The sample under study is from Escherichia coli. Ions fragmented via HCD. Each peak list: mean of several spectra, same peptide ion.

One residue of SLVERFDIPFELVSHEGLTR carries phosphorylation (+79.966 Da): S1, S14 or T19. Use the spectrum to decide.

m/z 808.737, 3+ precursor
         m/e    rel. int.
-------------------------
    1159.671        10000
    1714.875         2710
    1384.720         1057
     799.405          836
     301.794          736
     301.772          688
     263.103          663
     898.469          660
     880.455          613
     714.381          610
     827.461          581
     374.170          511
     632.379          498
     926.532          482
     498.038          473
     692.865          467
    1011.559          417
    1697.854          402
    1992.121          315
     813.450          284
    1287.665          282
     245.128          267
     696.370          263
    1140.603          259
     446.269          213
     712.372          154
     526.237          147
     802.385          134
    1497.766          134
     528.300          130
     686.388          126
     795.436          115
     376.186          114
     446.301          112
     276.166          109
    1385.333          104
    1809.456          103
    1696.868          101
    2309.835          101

The site that agrees with y7 at 799.405, y8 at 898.469 and y12 at 1384.720 is S1 and not S14. The signal assigned to y7 at 799.405, y8 at 898.469 and y12 at 1384.720 is compatible with S1 and not with T19. The site is S1, that is, S[Phospho]LVERFDIPFELVSHEGLTR.

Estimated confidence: 0.99
Explained peaks:
  276.166 y2
  374.170 PFE internal
  376.186 FDI internal
  446.269 y4
  692.865 y12++
  712.372 y6
  799.405 y7
  880.455 y15++
  898.469 y8
  1011.559 y9
  1140.603 y10
  1287.665 y11
  1384.720 y12